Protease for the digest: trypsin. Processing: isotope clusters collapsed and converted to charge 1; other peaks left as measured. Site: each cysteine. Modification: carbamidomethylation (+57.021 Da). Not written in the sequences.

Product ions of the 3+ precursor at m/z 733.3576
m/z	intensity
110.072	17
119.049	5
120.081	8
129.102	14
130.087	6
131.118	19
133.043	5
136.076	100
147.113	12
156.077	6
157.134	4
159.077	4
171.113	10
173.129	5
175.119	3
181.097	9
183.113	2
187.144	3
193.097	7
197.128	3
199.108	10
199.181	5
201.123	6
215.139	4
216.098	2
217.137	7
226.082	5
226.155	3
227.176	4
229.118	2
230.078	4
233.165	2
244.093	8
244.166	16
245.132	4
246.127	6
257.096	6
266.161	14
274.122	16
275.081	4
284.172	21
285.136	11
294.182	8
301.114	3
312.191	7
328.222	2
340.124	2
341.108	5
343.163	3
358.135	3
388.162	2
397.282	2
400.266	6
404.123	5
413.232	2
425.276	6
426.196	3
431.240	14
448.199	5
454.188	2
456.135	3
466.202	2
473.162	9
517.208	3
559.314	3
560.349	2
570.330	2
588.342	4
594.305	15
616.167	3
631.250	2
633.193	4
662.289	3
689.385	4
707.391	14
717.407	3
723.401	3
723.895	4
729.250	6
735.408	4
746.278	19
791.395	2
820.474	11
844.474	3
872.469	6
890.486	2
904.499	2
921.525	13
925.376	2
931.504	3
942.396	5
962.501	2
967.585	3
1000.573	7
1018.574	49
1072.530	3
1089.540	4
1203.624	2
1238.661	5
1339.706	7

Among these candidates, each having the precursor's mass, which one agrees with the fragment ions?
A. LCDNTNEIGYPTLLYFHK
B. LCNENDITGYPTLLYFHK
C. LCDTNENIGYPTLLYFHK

B, peptide LCNENDITGYPTLLYFHK.

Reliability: 0.99
Peak assignments: 110.072 [imm(H)], 120.081 [imm(F)], 129.102 [y1-H2O], 130.087 [y1-NH3], 133.043 [imm(C(cam))], 136.076 [imm(Y)], 147.113 [y1], 159.077 [internal TG], 171.113 [internal PT-CO], 181.097 [internal PT-H2O], 187.144 [internal IT-CO], 197.128 [internal IT-H2O], 199.108 [internal PT], 199.181 [internal LL-CO], 201.123 [internal DI-CO], 215.139 [internal IT], 216.098 [internal NE-CO], 226.082 [internal NE-H2O], 227.176 [internal LL], 229.118 [internal DI], 230.078 [internal ND], 244.093 [internal NE], 246.127 [a2], 266.161 [y2-H2O], 274.122 [b2], 275.081 [internal CN], 284.172 [y2], 285.136 [internal FH], 294.182 [internal PTL-H2O], 312.191 [internal PTL], 328.222 [internal TLL], 340.124 [internal NEN-H2O], 343.163 [internal NDI], 358.135 [internal NEN], 388.162 [b3], 404.123 [internal CNE], 413.232 [y3-H2O], 425.276 [internal PTLL], 431.240 [y3], 448.199 [internal YFH], 473.162 [internal NEND], 517.208 [b4], 588.342 [internal PTLLY], 594.305 [y4], 631.250 [b5], 707.391 [y5], 729.250 [b6-NH3], 735.408 [internal PTLLYF], 746.278 [b6], 820.474 [y6], 904.499 [y7-NH3], 921.525 [y7], 942.396 [b8-H2O], 1018.574 [y8], 1238.661 [y10], 1339.706 [y11]